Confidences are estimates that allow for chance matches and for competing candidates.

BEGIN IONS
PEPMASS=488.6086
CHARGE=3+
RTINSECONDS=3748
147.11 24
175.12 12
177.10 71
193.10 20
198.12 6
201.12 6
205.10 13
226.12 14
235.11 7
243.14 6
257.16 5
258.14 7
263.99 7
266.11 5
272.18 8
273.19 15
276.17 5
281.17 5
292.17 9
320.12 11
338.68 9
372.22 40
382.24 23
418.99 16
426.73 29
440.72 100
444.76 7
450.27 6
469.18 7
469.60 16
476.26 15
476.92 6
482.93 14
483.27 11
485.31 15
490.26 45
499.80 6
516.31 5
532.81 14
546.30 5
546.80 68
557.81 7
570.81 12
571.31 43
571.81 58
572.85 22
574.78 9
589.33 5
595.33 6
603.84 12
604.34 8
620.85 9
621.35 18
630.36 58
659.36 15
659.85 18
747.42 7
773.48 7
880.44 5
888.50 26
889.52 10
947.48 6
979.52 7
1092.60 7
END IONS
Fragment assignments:
  147.11 y_1 +K
  372.22 y_3 +PQ
  485.31 y_4 +L
  516.31 y_8 2+
  572.85 y_9 2+ +L
  382.24 y_9 3+
  630.36 y_10 2+ +D
  469.60 y_11 3+ +F
  205.10 b_2 +GF
  320.12 b_3 +D
  880.44 b_7
  440.72 b_7 2+
  979.52 b_8 +V
  490.26 b_8 2+
  1092.60 b_9 +L
  546.80 b_9 2+
  595.33 b_10 2+ +P
  659.36 b_11 2+ +Q
  257.16 y_2-H2O
  258.14 y_2-NH3
  621.35 y_10-H2O 2+
  177.10 a_2
  482.93 precursor-NH3 3+
  198.12 int PQ-CO
  226.12 int PQ
  659.85 b_11 2+ isotope
Suggested sequence: GFDLRPH[Carbamidomethyl]VLPQK
Confidence: 70%
Not ruled out: none in contention
Neutral mass: 1462.804 Da

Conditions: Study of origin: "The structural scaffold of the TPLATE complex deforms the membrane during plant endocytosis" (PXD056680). The sample under study is from Arabidopsis thaliana. Purified TPLATE complex crosslinked with DSSO in solution, reduced, alkylated, Trypsin/LysC digested; nanoLC on 50 cm μPAC C18 column, Orbitrap Fusion Lumos data-dependent acquisition with stepped HCD. Peptides were generated by digestion with trypsin.